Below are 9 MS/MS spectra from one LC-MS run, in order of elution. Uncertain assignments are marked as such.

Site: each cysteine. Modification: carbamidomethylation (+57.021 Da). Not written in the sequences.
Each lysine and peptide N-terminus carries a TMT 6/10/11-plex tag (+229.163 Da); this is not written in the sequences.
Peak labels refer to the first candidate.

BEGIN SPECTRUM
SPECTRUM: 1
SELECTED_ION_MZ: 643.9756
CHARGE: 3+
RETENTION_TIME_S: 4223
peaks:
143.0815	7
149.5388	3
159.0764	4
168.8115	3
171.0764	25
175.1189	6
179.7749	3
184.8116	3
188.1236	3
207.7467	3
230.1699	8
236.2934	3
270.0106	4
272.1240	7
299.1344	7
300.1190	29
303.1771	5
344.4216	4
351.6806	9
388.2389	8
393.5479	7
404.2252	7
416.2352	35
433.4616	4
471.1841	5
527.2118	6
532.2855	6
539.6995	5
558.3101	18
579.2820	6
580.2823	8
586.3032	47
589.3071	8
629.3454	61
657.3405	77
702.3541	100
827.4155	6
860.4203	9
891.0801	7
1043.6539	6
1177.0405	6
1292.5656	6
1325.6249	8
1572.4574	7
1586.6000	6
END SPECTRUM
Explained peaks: y1 = 175.1189 | y3 = 303.1771 | y4 = 404.2252 | y5 = 532.2855 | y6 = 589.3071 | y7 = 702.3541 | y7++ = 351.6806 | y9 = 860.4203 | b2 = 416.2352 | b4 = 586.3032 | b5 = 657.3405 | b7 = 827.4155 | a2 = 388.2389 | a4 = 558.3101 | a5 = 629.3454 | int. P[Oxidation]G-CO = 143.0815 | int. GT = 159.0764 | int. P[Oxidation]G = 171.0764 | int. GTP[Oxidation] = 272.1240 | int. P[Oxidation]GQ = 299.1344 | int. EP[Oxidation]G = 300.1190 | int. P[Oxidation]GENG = 471.1841 | tag ion = 230.1699
Best match: GEP[Oxidation]GAP[Oxidation]GENGTP[Oxidation]GQTGAR
Confidence in the match: 75%
Alternative assignments: none of these - 25%

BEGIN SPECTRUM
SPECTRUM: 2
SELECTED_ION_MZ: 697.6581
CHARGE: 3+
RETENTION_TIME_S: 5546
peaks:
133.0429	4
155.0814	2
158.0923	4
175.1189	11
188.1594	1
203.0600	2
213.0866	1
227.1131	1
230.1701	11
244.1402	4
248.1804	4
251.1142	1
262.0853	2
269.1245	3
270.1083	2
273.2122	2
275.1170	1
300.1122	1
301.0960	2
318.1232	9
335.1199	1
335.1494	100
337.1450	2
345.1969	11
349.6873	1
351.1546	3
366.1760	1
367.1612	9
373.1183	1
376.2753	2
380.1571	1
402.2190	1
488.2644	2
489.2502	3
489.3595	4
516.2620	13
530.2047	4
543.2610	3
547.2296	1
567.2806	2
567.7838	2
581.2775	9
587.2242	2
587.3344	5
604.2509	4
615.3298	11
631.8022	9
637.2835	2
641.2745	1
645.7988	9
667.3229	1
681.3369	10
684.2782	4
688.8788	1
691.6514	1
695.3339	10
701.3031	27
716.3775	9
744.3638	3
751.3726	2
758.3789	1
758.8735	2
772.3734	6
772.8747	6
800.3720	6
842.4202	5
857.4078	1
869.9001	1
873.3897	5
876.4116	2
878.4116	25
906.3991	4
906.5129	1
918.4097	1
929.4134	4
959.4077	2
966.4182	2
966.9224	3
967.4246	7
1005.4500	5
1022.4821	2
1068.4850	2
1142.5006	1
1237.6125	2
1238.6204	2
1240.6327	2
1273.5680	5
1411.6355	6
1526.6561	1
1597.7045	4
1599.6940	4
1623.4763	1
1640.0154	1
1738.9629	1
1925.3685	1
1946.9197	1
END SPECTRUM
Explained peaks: y1 = 175.1189 | y2 = 335.1494 | y4 = 547.2296 | y5 = 604.2509 | y6 = 701.3031 | y6++ = 351.1546 | y7 = 800.3720 | y8 = 929.4134 | y9++ = 543.2610 | y15++ = 873.3897 | b1 = 345.1969 | b2 = 402.2190 | b3 = 516.2620 | b4 = 615.3298 | b5 = 716.3775 | b6 = 876.4116 | b7 = 1005.4500 | b8++ = 581.2775 | b9++ = 645.7988 | b10++ = 695.3339 | b12++ = 772.3734 | b14++ = 878.4116 | y1-NH3 = 158.0923 | y2-NH3 = 318.1232 | y4-NH3 = 530.2047 | y5-NH3 = 587.2242 | y6-NH3 = 684.2782 | y9-NH3 = 1068.4850 | b9-NH3 = 1273.5680 | b9-NH3++ = 637.2835 | b14-NH3++ = 869.9001 | a3 = 488.2644 | a4 = 587.3344 | precursor-NH3+++ = 691.6514 | int. PG = 155.0814 | int. PD = 213.0866 | int. TC = 262.0853 | int. GPD = 270.1083 | int. PGPD = 367.1612 | int. PDC = 373.1183 | immonium C(cam) = 133.0429 | tag ion = 230.1701 | b12++ iso1 = 772.8747
Best match: DGNVTCEREVPGPDCR isolated at M+1
Confidence in the match: 99%
Alternative assignments: none
Molecular formula: C80[13C]4H137N26[15N]O31S2; Share of listed intensity explained: 74%

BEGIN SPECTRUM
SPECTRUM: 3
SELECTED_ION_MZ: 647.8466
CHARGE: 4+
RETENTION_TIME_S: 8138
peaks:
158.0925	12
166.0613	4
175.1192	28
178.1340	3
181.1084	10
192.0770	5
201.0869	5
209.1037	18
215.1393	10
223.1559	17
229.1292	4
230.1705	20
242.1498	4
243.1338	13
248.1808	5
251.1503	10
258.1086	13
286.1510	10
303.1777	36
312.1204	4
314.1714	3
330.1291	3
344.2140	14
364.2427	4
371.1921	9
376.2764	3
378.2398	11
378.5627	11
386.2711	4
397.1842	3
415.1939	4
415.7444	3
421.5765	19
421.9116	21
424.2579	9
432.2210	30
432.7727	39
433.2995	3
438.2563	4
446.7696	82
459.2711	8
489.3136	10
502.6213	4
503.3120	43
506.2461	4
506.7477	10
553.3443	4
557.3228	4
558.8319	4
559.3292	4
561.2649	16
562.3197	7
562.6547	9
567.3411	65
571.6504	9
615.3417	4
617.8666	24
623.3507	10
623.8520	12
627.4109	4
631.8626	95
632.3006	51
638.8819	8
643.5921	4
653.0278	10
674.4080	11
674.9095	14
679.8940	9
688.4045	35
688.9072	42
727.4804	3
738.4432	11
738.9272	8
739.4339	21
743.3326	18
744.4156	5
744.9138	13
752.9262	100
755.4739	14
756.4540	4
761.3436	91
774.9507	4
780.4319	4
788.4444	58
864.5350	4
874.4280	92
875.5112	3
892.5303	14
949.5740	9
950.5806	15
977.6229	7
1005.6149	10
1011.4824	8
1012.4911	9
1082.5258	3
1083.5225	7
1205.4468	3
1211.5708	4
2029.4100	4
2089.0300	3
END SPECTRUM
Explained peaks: y1 = 175.1192 | y3 = 303.1777 | y4 = 432.2210 | y5 = 561.2649 | y6 = 632.3006 | y7 = 761.3436 | y8 = 874.4280 | y9 = 1011.4824 | y9++ = 506.2461 | y10 = 1082.5258 | y11 = 1211.5708 | b1 = 386.2711 | b3 = 627.4109 | b4 = 755.4739 | b4++ = 378.2398 | b5 = 892.5303 | b5++ = 446.7696 | b6 = 1005.6149 | b6++ = 503.3120 | b7++ = 567.3411 | b7+++ = 378.5627 | b8++ = 631.8626 | b8+++ = 421.5765 | b9++ = 688.4045 | b9+++ = 459.2711 | b10++ = 752.9262 | b11++ = 788.4444 | b12+++ = 571.6504 | y1-NH3 = 158.0925 | y2-NH3 = 229.1292 | y3-NH3 = 286.1510 | y4-NH3 = 415.1939 | y7-H2O = 743.3326 | b4-NH3 = 738.4432 | b5-NH3 = 875.5112 | b5-NH3++ = 438.2563 | b7-NH3++ = 558.8319 | b8-NH3++ = 623.3507 | b9-NH3++ = 679.8940 | b10-NH3++ = 744.4156 | a4 = 727.4804 | a5 = 864.5350 | a6 = 977.6229 | int. AH-CO = 181.1084 | int. EA = 201.0869 | int. AH = 209.1037 | int. EL-CO = 215.1393 | int. HI-CO = 223.1559 | int. LQ = 242.1498 | int. EL = 243.1338 | int. HI = 251.1503 | int. QE = 258.1086 | int. EAE-H2O = 312.1204 | int. LEA = 314.1714 | int. EAE = 330.1291 | int. IQE = 371.1921 | tag ion = 230.1705 | b8+++ iso1 = 421.9116 | y9++ iso1 = 506.7477 | b7-NH3++ iso1 = 559.3292 | b8-NH3++ iso1 = 623.8520 | b9++ iso1 = 688.9072 | b10-NH3++ iso1 = 744.9138 | y9 iso1 = 1012.4911 | y10 iso1 = 1083.5225
Best match: RLQQHIQELEAHLEAEEGAR isolated at M+2
Confidence in the match: 99%
Alternative assignments: none
Molecular formula: C107[13C]4H181N34[15N]O36; Share of listed intensity explained: 82%

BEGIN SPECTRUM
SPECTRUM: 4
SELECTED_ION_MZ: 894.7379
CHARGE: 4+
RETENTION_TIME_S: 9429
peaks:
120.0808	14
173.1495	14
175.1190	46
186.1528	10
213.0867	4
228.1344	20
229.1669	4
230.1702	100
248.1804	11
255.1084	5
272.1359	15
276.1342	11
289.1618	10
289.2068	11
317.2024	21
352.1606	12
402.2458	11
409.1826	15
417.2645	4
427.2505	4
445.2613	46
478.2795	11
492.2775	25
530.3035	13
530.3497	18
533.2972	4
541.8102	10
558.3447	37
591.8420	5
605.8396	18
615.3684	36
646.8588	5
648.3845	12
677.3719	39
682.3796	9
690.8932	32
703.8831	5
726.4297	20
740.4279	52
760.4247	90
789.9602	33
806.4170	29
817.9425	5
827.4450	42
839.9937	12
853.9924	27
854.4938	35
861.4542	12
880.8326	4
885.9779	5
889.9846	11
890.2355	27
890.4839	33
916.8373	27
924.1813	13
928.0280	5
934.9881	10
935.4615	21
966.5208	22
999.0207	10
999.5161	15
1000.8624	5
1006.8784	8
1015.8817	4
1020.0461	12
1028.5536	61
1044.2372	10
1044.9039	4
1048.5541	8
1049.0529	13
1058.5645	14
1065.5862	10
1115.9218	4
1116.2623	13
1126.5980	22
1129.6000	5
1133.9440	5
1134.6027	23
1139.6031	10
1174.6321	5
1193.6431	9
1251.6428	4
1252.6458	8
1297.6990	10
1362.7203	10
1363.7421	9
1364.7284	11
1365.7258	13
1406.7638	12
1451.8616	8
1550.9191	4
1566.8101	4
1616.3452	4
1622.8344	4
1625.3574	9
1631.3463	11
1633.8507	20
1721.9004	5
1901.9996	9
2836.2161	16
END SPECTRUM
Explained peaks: y1 = 175.1190 | y2 = 289.1618 | y3 = 402.2458 | y4 = 530.3035 | y5 = 677.3719 | y6 = 806.4170 | y7 = 935.4615 | y8++ = 646.8588 | y9 = 1406.7638 | y9++ = 703.8831 | y10++ = 760.4247 | y11++ = 817.9425 | y12 = 1721.9004 | y12++ = 861.4542 | y13++ = 934.9881 | y14++ = 999.0207 | y15++ = 1048.5541 | y17++ = 1126.5980 | y21+++ = 916.8373 | y25+++ = 1044.2372 | b1 = 317.2024 | b2 = 445.2613 | b3 = 558.3447 | b4 = 615.3684 | b6 = 827.4450 | b7++ = 492.2775 | b8++ = 541.8102 | b9++ = 605.8396 | b11++ = 690.8932 | b12++ = 740.4279 | b13++ = 789.9602 | b14++ = 853.9924 | b17++ = 1028.5536 | b20+++ = 880.8326 | b23+++ = 1015.8817 | b24+++ = 1058.5645 | y2-NH3 = 272.1359 | y18-NH3++ = 1174.6321 | b2-H2O = 427.2505 | b7-NH3 = 966.5208 | b8-NH3 = 1065.5862 | b8-NH3++ = 533.2972 | b9-NH3 = 1193.6431 | b11-NH3 = 1363.7421 | b11-NH3++ = 682.3796 | b17-NH3++ = 1020.0461 | a1 = 289.2068 | a2 = 417.2645 | a3 = 530.3497 | precursor-H2O++++ = 889.9846 | precursor-NH3++++ = 890.2355 | int. PD = 213.0867 | int. VQ = 228.1344 | int. QF = 276.1342 | immonium F = 120.0808 | tag ion = 230.1702 | b14++ iso1 = 854.4938 | precursor-NH3++++ iso1 = 890.4839 | y14++ iso1 = 999.5161 | y15++ iso1 = 1049.0529
Best match: SQIGPDRVQIGVVQFSDINKEEFQLNR isolated at M+1
Confidence in the match: 99%
Alternative assignments: none
Molecular formula: C152[13C]8H258N42[15N]2O48; Share of listed intensity explained: 77%

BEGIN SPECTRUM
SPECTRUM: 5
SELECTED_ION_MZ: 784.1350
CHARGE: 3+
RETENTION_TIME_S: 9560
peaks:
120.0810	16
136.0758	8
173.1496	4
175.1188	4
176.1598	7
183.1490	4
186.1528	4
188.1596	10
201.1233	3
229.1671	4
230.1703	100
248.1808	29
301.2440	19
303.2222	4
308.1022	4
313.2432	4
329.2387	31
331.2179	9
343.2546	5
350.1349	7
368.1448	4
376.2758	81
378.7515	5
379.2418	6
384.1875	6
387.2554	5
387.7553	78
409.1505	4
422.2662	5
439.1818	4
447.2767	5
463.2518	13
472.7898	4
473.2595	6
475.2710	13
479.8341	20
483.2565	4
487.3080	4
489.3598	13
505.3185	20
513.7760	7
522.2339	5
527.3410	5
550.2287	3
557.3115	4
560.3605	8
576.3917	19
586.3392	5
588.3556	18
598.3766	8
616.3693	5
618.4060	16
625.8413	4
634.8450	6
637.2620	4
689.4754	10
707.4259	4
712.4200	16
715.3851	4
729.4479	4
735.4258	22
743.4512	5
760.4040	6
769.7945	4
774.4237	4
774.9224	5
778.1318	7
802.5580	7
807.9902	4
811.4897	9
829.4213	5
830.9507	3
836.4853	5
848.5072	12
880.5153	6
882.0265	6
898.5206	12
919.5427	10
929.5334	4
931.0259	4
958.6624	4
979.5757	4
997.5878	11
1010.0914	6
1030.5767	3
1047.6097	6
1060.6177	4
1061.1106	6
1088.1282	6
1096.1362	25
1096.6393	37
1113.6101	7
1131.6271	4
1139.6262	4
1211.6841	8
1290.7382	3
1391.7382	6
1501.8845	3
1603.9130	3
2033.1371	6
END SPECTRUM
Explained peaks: y1 = 376.2758 | y2 = 489.3598 | y3 = 576.3917 | y4 = 689.4754 | y5 = 802.5580 | y6 = 958.6624 | y6++ = 479.8341 | y11 = 1501.8845 | y12++ = 807.9902 | y16++ = 1010.0914 | b1 = 331.2179 | b3 = 475.2710 | b4 = 588.3556 | b5 = 735.4258 | b6 = 848.5072 | b7 = 919.5427 | b8 = 1047.6097 | b11 = 1391.7382 | b12++ = 774.4237 | b15++ = 931.0259 | b8-NH3 = 1030.5767 | b9-NH3 = 1131.6271 | a1 = 303.2222 | a3 = 447.2767 | a4 = 560.3605 | a5 = 707.4259 | precursor-NH3+++ = 778.1318 | immonium F = 120.0810 | tag ion = 230.1703 | b12++ iso1 = 774.9224
Best match: TGSIFLAQTQDRLISLK isolated at M+1
Confidence in the match: 99%
Alternative assignments: none
Molecular formula: C100[13C]8H183N25[15N]2O30; Share of listed intensity explained: 42%

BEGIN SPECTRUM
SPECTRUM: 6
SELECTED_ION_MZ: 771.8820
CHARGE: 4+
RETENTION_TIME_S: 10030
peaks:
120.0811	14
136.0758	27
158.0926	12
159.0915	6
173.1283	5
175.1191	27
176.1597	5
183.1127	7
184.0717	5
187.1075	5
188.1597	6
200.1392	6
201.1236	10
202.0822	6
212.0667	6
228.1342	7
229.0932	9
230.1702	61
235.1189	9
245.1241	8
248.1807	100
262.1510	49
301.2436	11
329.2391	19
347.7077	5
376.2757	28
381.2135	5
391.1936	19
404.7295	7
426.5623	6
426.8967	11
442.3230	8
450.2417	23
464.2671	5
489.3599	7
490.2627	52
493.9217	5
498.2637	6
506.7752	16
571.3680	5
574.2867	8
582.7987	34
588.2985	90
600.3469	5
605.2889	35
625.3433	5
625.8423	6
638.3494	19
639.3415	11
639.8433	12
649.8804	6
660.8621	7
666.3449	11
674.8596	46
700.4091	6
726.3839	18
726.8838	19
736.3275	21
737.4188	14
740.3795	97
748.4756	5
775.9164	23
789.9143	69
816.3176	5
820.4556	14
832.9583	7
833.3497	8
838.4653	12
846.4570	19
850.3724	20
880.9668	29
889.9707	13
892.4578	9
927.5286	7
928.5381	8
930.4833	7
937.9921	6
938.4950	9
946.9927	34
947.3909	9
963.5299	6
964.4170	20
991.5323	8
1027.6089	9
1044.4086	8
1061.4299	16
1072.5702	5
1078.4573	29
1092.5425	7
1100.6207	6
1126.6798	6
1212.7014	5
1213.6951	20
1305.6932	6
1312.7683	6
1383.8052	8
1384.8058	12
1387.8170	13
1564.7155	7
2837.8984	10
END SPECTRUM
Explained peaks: y1 = 175.1191 | y2 = 262.1510 | y3 = 391.1936 | y4 = 490.2627 | y5 = 605.2889 | y6 = 736.3275 | y7 = 850.3724 | y8 = 964.4170 | y9 = 1078.4573 | b3 = 588.2985 | b5 = 930.4833 | b7++ = 582.7987 | b8++ = 639.3415 | b8+++ = 426.5623 | b9++ = 674.8596 | b9+++ = 450.2417 | b10++ = 740.3795 | b10+++ = 493.9217 | b11++ = 789.9143 | b12++ = 846.4570 | b13++ = 889.9707 | b14++ = 946.9927 | y1-NH3 = 158.0926 | y2-NH3 = 245.1241 | y7-NH3 = 833.3497 | y8-NH3 = 947.3909 | y9-NH3 = 1061.4299 | b7-NH3++ = 574.2867 | b9-NH3++ = 666.3449 | b13-H2O++ = 880.9668 | b14-H2O++ = 937.9921 | int. LS-CO = 173.1283 | int. LS-H2O = 183.1127 | int. SN-H2O = 184.0717 | int. NL-CO = 200.1392 | int. LS = 201.1236 | int. SN = 202.0822 | int. NL = 228.1342 | int. NN = 229.0932 | int. PH = 235.1189 | immonium W = 159.0915 | tag ion = 230.1702 | b8+++ iso1 = 426.8967 | b8++ iso1 = 639.8433 | b14-H2O++ iso1 = 938.4950
Best match: WGDWRPHLAMVLSNLNNNMDVESR isolated at M+1
Confidence in the match: 98%
Alternative assignments: none
Molecular formula: C131[13C]4H208N39[15N]O39S2; Share of listed intensity explained: 61%

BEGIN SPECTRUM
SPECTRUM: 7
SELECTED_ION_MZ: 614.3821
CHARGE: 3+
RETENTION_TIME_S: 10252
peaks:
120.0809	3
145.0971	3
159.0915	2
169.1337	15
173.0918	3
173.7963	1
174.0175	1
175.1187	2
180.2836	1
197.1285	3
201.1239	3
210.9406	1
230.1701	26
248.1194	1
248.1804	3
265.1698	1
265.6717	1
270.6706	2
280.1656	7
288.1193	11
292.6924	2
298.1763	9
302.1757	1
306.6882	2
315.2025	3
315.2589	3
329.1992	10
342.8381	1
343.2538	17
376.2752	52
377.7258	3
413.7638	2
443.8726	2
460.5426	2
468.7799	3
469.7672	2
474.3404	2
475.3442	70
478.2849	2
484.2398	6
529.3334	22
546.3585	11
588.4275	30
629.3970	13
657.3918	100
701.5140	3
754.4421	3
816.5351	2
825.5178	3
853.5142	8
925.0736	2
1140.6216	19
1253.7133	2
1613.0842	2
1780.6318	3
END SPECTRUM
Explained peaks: y1 = 376.2752 | y2 = 475.3442 | y3 = 588.4275 | y4 = 701.5140 | y5 = 816.5351 | b1 = 343.2538 | b2 = 529.3334 | b3 = 657.3918 | b4 = 754.4421 | b5 = 853.5142 | b8 = 1140.6216 | b9 = 1253.7133 | a1 = 315.2589 | a3 = 629.3970 | a5 = 825.5178 | int. TA-CO = 145.0971 | int. PV-CO = 169.1337 | int. TA = 173.0918 | int. PV = 197.1285 | int. VT = 201.1239 | int. PVT-H2O = 280.1656 | int. TAD = 288.1193 | int. PVT = 298.1763 | int. PVTAD = 484.2398 | immonium W = 159.0915 | tag ion = 230.1701
Best match: LWQPVTADLIVK
Confidence in the match: 99%
Alternative assignments: none
Molecular formula: C82[13C]8H147N17[15N]2O21; Share of listed intensity explained: 86%

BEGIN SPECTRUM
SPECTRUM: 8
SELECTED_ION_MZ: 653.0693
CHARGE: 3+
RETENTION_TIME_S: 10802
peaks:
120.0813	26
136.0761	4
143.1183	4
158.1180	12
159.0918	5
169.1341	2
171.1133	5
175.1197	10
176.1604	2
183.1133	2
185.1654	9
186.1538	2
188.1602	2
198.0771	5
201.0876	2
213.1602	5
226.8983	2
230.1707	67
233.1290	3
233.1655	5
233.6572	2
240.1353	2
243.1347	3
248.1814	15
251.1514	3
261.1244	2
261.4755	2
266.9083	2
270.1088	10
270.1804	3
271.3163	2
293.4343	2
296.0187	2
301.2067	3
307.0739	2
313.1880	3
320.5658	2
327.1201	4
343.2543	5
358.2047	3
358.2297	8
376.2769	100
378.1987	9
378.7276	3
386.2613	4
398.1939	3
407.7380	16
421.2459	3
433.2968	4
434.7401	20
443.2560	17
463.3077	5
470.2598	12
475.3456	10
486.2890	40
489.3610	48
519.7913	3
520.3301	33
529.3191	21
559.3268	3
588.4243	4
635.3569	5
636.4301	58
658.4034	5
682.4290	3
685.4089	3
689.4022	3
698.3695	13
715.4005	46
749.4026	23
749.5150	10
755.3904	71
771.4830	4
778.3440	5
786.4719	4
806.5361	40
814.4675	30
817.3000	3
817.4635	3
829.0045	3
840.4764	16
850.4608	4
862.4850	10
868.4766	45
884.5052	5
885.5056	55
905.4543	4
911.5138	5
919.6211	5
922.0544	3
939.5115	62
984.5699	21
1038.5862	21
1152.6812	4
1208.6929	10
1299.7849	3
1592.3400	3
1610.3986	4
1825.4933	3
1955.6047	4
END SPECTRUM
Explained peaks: y1 = 376.2769 | y2 = 489.3610 | y3 = 636.4301 | y4 = 749.5150 | y5 = 806.5361 | y6 = 919.6211 | b1 = 358.2297 | b2 = 486.2890 | b4 = 698.3695 | b5 = 755.3904 | b6 = 868.4766 | b7 = 939.5115 | b8 = 1038.5862 | b10 = 1208.6929 | b6-H2O = 850.4608 | a6 = 840.4764 | a7 = 911.5138 | int. GL-CO = 143.1183 | int. GL = 171.1133 | int. VL-CO = 185.1654 | int. VL = 213.1602 | int. PDG = 270.1088 | int. VLG = 270.1804 | immonium F = 120.0813 | tag ion = 230.1707
Best match: QQPDGLAVLGIFLK
Confidence in the match: 99%
Alternative assignments: none
Molecular formula: C86[13C]8H155N19[15N]2O23; Share of listed intensity explained: 56%

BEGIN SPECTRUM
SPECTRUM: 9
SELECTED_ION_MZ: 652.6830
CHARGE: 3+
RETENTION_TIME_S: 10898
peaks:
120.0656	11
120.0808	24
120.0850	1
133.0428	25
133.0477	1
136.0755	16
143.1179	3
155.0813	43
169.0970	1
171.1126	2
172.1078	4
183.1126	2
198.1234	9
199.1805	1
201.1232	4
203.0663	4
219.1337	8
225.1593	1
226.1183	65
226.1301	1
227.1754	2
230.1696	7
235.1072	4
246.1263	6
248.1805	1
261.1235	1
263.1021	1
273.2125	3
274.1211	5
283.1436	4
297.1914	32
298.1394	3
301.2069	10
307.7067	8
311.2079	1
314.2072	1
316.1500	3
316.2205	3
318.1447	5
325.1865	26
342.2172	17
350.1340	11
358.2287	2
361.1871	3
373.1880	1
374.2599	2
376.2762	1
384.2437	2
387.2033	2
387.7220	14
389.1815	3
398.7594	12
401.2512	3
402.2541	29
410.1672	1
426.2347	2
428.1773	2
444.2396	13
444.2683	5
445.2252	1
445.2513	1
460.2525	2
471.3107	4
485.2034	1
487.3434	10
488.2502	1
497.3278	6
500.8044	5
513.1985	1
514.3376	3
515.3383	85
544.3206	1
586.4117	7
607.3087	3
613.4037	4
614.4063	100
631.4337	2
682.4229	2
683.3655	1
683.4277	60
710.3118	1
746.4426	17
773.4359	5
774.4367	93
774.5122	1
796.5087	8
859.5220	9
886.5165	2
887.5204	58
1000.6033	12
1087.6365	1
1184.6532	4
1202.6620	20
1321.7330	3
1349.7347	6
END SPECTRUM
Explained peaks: y1 = 120.0656 | y2 = 219.1337 | y5 = 444.2396 | y6 = 607.3087 | b1 = 301.2069 | b2 = 402.2541 | b3 = 515.3383 | b4 = 614.4063 | b5 = 774.4367 | b6 = 887.5204 | b7 = 1000.6033 | b8 = 1087.6365 | b9 = 1202.6620 | b10 = 1349.7347 | y2-H2O = 201.1232 | y5-H2O = 426.2347 | b2-H2O = 384.2437 | b3-H2O = 497.3278 | b9-H2O = 1184.6532 | a1 = 273.2125 | a2 = 374.2599 | a3 = 487.3434 | a4 = 586.4117 | a5 = 746.4426 | a6 = 859.5220 | a10 = 1321.7330 | int. AV-CO = 143.1179 | int. PG = 155.0813 | int. AV = 171.1126 | int. LI-CO = 199.1805 | int. SD = 203.0663 | int. PGA = 226.1183 | int. LI = 227.1754 | int. DF-CO = 235.1072 | int. CL-CO = 246.1263 | int. YP = 261.1235 | int. DF = 263.1021 | int. CL = 274.1211 | int. ISD-H2O = 298.1394 | int. TLV = 314.2072 | int. ISD = 316.1500 | int. YPG = 318.1447 | int. PGAV = 325.1865 | int. SDF = 350.1340 | int. LVC = 373.1880 | int. CLI = 387.2033 | int. YPGA = 389.1815 | int. SDFY = 513.1985 | immonium F = 120.0808 | immonium C(cam) = 133.0428 | immonium Y = 136.0755 | tag ion = 230.1696
Best match: ATLVCLISDFYPGAVT
Confidence in the match: 99%
Alternative assignments: none
Molecular formula: C87[13C]4H143N18[15N]O26S; Share of listed intensity explained: 77%

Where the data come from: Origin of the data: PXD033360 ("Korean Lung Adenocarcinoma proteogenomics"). Sampled organism(s): Homo sapiens. The sample: material: lung tissue; clinical group: never-smoker lung adenocarcinoma without EGFR or ALK alteration; extract: tryptic peptides, high-pH reversed-phase fraction, global proteome; fraction: 23. Cleavage enzyme: trypsin. Spectra from Q Exactive, fragmentation method HCD.